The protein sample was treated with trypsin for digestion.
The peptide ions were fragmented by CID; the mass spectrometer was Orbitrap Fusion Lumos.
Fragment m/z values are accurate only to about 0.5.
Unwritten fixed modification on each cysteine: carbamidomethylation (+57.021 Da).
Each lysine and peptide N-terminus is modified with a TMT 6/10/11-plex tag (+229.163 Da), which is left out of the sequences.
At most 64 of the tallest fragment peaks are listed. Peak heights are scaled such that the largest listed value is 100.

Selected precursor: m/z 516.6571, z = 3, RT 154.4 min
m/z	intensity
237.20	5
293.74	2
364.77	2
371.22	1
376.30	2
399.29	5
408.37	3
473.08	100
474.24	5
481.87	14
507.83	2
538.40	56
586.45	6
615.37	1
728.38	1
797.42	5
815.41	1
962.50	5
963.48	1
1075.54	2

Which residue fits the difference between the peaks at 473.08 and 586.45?
The gap equals 113.37 and corresponds to leucine or isoleucine (L/I), which has a residue mass of 113.08.

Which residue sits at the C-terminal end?
Lysine [K].

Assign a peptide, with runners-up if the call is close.
SQAVLSFLPK (confidence 99%)

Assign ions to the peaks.
237.20 → y2(2+)
376.30 → y1
399.29 → b6-H2O(2+)
408.37 → b6(2+)
473.08 → y2
474.24 → y2 13C
481.87 → b7(2+)
538.40 → b8(2+)
586.45 → y3
615.37 → b4
728.38 → b5
797.42 → b6-H2O
815.41 → b6
962.50 → b7
963.48 → b7 13C
1075.54 → b8

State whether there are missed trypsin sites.
Missed cleavages: none.

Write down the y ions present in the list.
y1, y2 and y3.